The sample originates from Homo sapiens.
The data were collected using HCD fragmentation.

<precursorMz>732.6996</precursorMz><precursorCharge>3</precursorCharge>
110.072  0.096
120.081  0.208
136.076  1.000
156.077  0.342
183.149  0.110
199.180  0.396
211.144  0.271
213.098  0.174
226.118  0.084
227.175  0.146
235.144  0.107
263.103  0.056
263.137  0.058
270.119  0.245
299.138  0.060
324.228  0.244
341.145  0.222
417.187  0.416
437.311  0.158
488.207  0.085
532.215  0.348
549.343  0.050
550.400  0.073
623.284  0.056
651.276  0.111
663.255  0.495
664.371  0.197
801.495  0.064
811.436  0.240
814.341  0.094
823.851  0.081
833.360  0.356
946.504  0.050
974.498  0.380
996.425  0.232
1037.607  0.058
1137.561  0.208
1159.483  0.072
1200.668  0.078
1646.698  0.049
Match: LIPLLPQDFYYVAMDFGGH
Certainty: 99%
Formula: C106H150N22O27S
Monoisotopic mass: 2195.0761 Da
Error: +0.4 ppm
Share of listed intensity explained: 85%
Order taken from the database: P6-F9, V12-A13
Fragment matches:
y1+ 156.077
y2+ 213.098
y3+ 270.119
y4+ 417.187
y5+ 532.215
y6+ 663.255
y8+ 833.360
y9+ 996.425
y10+ 1159.483
y14+ 1646.698
y14++ 823.851
b2+ 227.175
b3+ 324.228
b4+ 437.311
b5+ 550.400
b9+ 1037.607
b10+ 1200.668
a2+ 199.180
int(IP-CO) 183.149
int(IP) 211.144
int(PQ) 226.118
int(YV-CO) 235.144
int(DF) 263.103
int(YV) 263.137
int(PQD) 341.145
int(PLLPQ) 549.343
int(PQDFY) 651.276
int(PLLPQD) 664.371
int(PQDFYY) 814.341
imm H 110.072
imm F 120.081
imm Y 136.076